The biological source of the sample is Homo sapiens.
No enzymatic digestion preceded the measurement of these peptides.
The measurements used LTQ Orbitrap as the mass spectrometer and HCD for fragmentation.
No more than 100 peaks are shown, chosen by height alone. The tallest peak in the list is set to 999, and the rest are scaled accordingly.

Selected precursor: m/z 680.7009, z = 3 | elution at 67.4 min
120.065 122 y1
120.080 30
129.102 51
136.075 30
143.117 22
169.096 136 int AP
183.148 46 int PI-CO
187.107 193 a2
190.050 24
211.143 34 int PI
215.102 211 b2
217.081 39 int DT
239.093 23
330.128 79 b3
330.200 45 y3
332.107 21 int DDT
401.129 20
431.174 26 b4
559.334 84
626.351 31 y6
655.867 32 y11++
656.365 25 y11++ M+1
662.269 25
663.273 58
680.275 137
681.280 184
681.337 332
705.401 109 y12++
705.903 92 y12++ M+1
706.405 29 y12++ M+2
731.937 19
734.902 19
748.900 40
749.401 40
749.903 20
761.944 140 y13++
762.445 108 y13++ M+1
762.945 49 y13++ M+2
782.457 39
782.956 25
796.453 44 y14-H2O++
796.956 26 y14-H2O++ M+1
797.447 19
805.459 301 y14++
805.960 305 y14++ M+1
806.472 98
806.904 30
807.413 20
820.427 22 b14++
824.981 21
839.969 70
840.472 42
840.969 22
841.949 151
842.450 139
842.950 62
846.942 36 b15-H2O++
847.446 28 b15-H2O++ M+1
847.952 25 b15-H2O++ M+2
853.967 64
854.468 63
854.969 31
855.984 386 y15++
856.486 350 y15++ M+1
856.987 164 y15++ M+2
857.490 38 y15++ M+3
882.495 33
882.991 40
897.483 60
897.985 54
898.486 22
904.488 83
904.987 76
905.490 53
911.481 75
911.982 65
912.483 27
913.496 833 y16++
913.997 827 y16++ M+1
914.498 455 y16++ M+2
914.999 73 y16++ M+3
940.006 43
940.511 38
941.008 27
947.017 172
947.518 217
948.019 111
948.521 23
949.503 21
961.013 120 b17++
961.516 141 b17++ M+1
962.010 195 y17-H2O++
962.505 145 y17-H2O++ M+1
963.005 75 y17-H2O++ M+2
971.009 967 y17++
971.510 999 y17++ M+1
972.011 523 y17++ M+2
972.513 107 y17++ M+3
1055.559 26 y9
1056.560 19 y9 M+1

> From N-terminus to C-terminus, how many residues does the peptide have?
18 residues in total.

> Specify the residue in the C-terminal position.
T = threonine.

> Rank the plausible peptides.
VDDTSIVVRWSRPQAPIT (99%)

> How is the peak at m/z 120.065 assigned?
The signal at m/z 120.065 is annotated y1: the last residue (T), charge 1+.

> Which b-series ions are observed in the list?
b2, b3, b4, b14 and b17.

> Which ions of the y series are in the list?
y1, y3, y6, y9, y11, y12, y13, y14, y15, y16 and y17.